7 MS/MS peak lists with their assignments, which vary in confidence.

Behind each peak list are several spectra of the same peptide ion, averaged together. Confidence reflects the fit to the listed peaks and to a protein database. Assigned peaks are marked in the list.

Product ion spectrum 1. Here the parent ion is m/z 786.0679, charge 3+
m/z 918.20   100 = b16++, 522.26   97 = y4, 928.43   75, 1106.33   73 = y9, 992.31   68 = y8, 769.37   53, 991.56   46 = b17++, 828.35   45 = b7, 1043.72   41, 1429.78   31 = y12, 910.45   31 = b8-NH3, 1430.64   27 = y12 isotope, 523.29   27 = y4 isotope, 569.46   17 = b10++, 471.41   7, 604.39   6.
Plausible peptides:
  KNEDINNVPIINNENIFNNK [90%]
Modified residues: none | Formula: C101H162N30O35 | Bonds covered: 7 of 19

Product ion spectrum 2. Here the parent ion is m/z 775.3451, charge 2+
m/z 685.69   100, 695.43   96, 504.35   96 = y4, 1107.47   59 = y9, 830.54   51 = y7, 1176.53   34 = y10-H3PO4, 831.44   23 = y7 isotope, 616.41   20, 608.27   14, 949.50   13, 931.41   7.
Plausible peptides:
  KM(+15.99)S(+79.97)YNNIVTNNR [85%]
Modified residues: oxidation on M2 and phosphorylation on S3 | Formula: C60H101N20O24PS | Bonds covered: 3 of 11

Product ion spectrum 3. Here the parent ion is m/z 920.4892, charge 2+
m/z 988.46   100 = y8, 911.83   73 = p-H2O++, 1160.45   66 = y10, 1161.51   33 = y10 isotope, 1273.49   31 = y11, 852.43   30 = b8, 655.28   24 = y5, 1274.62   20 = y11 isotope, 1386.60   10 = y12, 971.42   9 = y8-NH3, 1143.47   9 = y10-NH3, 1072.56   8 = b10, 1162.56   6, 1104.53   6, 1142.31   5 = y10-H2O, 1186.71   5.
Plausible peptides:
  VLLQILGDGYINDNHR [90%]
Modified residues: none | Formula: C81H130N24O25 | Bonds covered: 6 of 15

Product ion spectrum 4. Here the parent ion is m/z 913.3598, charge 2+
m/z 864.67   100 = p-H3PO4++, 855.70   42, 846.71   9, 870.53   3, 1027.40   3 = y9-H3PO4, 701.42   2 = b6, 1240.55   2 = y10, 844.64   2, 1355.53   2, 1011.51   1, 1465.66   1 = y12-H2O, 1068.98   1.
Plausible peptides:
  NDIENDS(+79.97)DETSEHIK [25%]
  NDIENDSDETS(+79.97)EHIK [25%]
  NDIENDSDET(+79.97)SEHIK [10%]
Localization is not certain.

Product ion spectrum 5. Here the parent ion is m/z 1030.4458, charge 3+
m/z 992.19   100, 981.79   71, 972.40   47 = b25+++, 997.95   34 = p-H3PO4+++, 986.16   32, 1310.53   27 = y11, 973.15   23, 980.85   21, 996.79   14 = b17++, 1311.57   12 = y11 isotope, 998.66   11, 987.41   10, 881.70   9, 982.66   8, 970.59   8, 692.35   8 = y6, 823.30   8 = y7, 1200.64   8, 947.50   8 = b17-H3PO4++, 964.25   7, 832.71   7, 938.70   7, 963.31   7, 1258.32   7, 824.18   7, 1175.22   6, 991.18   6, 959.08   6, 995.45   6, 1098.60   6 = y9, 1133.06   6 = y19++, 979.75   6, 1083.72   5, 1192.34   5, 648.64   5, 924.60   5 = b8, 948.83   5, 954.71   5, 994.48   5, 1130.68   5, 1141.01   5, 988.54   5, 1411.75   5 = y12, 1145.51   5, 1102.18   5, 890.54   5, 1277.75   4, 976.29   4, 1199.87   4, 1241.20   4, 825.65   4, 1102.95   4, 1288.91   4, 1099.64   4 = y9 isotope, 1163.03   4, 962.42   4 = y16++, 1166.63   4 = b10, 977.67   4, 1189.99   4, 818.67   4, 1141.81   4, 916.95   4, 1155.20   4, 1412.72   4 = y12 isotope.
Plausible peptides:
  SQEMVHLVNKES(+79.97)SETPDQFMTADETR [35%]
  SQEMVHLVNKESSET(+79.97)PDQFMTADETR [35%]
  SQEMVHLVNKESS(+79.97)ETPDQFMTADETR [30%]
Localization is not certain.

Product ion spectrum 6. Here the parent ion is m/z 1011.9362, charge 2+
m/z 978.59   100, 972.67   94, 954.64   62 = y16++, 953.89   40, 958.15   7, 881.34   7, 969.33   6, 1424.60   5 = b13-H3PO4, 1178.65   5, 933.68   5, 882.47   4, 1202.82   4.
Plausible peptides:
  DTSDIS(+79.97)HDEDDLVVINR [30%]
  DTS(+79.97)DISHDEDDLVVINR [20%]
  DT(+79.97)SDISHDEDDLVVINR [10%]
Localization is not certain.

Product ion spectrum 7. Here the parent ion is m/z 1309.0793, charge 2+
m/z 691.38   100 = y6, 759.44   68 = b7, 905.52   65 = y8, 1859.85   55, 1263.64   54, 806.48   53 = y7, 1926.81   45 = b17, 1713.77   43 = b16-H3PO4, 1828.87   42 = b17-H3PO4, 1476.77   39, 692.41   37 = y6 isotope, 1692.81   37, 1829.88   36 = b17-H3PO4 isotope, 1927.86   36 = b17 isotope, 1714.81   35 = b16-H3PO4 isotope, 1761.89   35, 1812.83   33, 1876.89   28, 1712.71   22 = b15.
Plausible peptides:
  KNSNTVDSS(+79.97)ENVEEVVDNLTSEK [20%]
  KNS(+79.97)NTVDSSENVEEVVDNLTSEK [15%]
  KNSNTVDS(+79.97)SENVEEVVDNLTSEK [15%]
  KNSNT(+79.97)VDSSENVEEVVDNLTSEK [5%]
Localization is not certain.

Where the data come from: Origin (species): Plasmodium falciparum. The fragmentation method was CID. Low-resolution MS/MS; allow 0.5 m/z on fragment masses.